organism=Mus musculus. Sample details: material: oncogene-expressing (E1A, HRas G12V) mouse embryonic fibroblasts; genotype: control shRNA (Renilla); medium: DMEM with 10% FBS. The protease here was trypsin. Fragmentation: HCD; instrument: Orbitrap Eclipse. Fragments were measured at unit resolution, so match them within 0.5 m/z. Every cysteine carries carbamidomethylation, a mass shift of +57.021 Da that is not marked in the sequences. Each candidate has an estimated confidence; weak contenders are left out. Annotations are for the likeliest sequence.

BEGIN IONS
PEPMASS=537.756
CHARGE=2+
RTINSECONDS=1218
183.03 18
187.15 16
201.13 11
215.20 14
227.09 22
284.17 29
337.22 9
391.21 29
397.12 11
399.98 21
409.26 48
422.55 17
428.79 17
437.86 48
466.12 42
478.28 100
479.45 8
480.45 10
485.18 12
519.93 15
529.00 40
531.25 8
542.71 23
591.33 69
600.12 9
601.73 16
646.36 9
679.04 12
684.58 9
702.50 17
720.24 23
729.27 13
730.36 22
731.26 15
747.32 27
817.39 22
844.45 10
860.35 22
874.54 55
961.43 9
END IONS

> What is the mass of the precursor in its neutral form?
1073.497 Da, found by subtracting 1.00728 from the m/z and multiplying the difference by 2.

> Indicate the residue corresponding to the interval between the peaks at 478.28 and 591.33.
Delta = 113.05; match: leucine or isoleucine (L/I) (residue mass 113.08).

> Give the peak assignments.
391.21 → y3+
478.28 → y4+
591.33 → y5+
720.24 → y6+
817.39 → y7+
409.26 → y7++
874.54 → y8+
437.86 → y8++
201.13 → b2+
183.03 → b2-H2O+
337.22 → b4-H2O+
466.12 → b5-H2O+
529.00 → precursor-H2O++
479.45 → y4+ isotope

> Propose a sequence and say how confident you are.
1. EAGPELSSER (0.99)

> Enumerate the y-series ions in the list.
y3, y4, y5, y6, y7 and y8.